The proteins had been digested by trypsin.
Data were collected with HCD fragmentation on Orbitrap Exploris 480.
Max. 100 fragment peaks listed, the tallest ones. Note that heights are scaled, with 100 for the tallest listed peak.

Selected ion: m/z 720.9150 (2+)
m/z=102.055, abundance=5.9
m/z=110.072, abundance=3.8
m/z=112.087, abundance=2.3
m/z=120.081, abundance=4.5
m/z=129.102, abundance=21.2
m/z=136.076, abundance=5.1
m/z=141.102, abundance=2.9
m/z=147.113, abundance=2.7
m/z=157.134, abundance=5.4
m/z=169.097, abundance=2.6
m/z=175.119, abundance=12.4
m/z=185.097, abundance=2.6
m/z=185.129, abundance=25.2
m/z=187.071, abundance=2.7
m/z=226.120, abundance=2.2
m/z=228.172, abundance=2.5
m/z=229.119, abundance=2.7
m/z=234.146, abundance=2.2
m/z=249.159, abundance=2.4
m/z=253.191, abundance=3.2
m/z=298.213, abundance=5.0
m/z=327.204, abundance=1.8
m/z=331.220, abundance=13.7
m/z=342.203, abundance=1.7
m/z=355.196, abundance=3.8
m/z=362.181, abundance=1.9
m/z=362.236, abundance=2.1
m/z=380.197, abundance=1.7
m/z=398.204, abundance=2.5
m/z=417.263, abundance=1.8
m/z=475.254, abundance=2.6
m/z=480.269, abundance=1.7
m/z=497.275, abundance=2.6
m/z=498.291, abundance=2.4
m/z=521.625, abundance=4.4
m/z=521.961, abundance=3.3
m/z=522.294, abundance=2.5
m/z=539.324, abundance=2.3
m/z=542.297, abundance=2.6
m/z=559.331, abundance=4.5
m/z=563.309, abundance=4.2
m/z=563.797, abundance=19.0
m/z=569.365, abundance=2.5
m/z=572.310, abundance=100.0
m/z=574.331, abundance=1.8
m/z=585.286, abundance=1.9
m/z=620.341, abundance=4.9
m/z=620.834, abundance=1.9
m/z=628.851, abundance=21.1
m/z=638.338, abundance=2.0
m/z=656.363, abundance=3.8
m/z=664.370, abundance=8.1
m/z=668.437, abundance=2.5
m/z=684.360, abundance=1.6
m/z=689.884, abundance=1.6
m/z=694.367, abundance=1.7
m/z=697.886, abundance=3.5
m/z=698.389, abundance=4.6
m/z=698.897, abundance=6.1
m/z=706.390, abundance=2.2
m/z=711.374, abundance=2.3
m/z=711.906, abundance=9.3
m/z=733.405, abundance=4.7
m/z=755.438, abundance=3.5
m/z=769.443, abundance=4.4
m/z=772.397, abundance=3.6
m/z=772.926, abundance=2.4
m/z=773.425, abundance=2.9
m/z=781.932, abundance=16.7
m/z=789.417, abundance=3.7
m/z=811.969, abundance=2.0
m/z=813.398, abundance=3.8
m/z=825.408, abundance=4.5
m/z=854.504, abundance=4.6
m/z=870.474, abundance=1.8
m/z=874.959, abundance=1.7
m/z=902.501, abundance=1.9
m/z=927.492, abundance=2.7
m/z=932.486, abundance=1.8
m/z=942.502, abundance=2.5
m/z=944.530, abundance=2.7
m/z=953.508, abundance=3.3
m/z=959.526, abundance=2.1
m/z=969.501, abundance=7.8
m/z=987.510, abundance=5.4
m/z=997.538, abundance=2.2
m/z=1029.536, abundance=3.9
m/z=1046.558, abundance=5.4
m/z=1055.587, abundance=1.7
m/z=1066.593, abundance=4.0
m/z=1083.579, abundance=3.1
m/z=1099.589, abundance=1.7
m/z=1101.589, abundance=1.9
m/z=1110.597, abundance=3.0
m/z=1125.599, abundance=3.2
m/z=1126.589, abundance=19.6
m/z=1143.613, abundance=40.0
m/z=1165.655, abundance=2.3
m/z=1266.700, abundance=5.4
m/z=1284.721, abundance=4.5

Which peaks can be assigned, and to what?
102.06 → imm E
112.09 → imm R-NH3
157.13 → a2
175.12 → y1
185.13 → b2
229.12 → int(EV)
298.21 → b3
331.22 → y2
355.20 → int(IPSG)
480.27 → y8 2+
539.32 → b6
559.33 → y4
563.31 → y10-H2O 2+
563.80 → y10-NH3 2+
572.31 → y10 2+
585.29 → int(PSGITE)
620.34 → y11-NH3 2+
628.85 → y11 2+
664.37 → y12 2+
711.91 → precursor-H2O 2+
772.40 → y6-NH3
789.42 → y6
902.50 → y7
942.50 → y8-NH3
959.53 → y8
1029.54 → y9-NH3
1046.56 → y9
1110.60 → b11
1125.60 → y10-H2O
1126.59 → y10-NH3
1143.61 → y10
1266.70 → b12

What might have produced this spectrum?
IAIPSGITEVERR [high]

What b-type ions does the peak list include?
b2, b3, b6, b11 and b12.

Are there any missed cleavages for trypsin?
The number of missed sites is 1: after R12.